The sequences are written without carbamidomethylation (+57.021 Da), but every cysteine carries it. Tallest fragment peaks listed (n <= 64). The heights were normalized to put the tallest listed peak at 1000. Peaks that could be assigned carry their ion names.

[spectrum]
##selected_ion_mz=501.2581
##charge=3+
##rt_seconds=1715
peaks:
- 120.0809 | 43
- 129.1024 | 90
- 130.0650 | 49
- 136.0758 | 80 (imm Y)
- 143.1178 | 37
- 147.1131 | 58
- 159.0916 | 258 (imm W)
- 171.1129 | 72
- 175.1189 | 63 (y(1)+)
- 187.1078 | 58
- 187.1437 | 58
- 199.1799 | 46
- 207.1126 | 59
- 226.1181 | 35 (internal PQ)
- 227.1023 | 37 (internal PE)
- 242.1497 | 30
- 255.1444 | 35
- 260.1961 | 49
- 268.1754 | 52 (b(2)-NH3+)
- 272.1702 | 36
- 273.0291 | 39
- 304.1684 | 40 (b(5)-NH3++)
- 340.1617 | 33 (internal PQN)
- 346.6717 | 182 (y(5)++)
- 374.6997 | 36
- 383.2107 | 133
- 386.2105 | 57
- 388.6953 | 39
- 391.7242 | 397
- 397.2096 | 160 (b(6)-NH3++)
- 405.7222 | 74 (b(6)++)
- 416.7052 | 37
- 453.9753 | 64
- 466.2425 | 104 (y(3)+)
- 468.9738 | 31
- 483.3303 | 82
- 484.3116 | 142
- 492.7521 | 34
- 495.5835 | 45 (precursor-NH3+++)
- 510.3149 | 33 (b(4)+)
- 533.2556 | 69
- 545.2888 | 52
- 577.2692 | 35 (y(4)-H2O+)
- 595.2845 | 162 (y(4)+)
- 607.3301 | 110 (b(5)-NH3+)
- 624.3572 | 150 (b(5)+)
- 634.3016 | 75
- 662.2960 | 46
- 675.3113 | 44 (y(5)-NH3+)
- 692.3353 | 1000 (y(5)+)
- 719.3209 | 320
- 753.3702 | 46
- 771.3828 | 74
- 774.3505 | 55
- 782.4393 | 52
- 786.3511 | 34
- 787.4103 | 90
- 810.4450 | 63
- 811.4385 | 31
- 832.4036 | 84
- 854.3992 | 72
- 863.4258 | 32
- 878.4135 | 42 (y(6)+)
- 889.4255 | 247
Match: KRPQNWPEQYR
Estimated confidence: 99%
PTMs: none
Formula: C67H100N22O18
Calculated mass: 1500.7586 Da
Taxon: Homo sapiens
Measured neutral mass: 1500.752 Da
Residues the ladder does not order: K1-Q4, Q9-Y10

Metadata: The sample is from Homo sapiens. Proteins were subjected to digestion with trypsin. The fragmentation method was HCD.